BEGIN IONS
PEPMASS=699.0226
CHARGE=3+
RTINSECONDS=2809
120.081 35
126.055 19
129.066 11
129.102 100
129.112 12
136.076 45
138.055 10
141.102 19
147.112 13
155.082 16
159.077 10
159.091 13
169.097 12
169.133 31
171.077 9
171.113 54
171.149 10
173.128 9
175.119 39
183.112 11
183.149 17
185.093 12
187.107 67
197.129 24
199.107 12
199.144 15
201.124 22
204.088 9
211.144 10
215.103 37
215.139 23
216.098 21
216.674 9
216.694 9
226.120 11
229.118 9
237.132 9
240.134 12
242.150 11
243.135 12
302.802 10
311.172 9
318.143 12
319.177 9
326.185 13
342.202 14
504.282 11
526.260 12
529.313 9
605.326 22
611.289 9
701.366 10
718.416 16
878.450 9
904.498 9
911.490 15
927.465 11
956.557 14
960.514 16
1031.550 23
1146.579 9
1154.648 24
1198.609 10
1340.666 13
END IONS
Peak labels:
175.119	y1 +R
504.282	y4 +ESL
605.326	y5 +T
718.416	y6 +L
960.514	y9 +GGQ
1031.550	y10 +A
1146.579	y11 +D
1340.666	y13 +GH
927.465	y18²⁺
171.113	b2 +IG
242.150	b3 +A
226.120	int GAP
129.112	imm. R
136.076	imm. Y
Best candidate: IGAPPGYVGHDAGGQLTESLR
Match probability: 99%
Theoretical neutral mass: 2094.0494 Da; Intensity explained: 26%; Bonds covered: 10 of 20; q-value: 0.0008; Neutral mass: 2094.046 Da; Cleavage: one end was not made by the enzyme; Order taken from the database: I1-G2, P4-V8, G9-H10, G13-Q15, E18-L20

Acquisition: Sample conditions: material: conidial surface peptides (trypsin shaving); medium: potato dextrose agar. Cleavage enzyme: trypsin. For these measurements the instrument was Q Exactive HF.